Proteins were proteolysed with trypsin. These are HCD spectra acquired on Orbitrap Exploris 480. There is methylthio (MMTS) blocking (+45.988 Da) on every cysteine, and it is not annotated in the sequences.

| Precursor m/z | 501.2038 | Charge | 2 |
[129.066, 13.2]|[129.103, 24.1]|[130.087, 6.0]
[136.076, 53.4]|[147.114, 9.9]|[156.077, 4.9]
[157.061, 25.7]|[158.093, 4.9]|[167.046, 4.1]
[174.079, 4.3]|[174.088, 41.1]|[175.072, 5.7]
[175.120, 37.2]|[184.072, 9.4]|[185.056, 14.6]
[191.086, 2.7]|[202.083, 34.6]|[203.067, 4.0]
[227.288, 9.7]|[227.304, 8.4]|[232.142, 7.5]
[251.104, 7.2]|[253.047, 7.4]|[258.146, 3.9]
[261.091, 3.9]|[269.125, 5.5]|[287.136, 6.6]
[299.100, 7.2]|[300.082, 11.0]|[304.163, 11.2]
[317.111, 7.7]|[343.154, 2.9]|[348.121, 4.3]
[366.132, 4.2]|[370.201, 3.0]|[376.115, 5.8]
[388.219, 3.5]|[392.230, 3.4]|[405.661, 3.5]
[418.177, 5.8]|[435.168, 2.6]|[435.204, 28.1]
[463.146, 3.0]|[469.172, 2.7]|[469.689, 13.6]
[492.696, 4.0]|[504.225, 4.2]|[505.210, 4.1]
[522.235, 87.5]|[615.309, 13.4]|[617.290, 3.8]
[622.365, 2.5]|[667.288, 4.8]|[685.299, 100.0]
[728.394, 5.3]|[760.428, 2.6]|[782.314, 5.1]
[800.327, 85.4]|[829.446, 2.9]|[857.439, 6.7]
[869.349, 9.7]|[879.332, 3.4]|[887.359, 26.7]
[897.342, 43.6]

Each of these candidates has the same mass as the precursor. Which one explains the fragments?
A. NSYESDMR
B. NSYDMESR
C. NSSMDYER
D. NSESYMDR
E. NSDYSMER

(E)

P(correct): 99%
Annotation: 136.076 imm. Y, 158.093 y1-NH3, 174.088 a2, 175.072 internal SD-CO, 175.120 y1, 184.072 b2-H2O, 185.056 b2-NH3, 202.083 b2, 203.067 internal SD, 251.104 internal YS, 261.091 internal ME, 287.136 y2-NH3, 299.100 b3-H2O, 300.082 b3-NH3, 304.163 y2, 317.111 b3, 343.154 y5^2, 348.121 internal SME, 366.132 internal SDY, 418.177 y3-NH3, 435.204 y3, 463.146 b4-NH3, 492.696 parent-NH3^2, 504.225 y4-H2O, 505.210 y4-NH3, 522.235 y4, 667.288 y5-H2O, 685.299 y5, 782.314 y6-H2O, 800.327 y6, 869.349 y7-H2O, 887.359 y7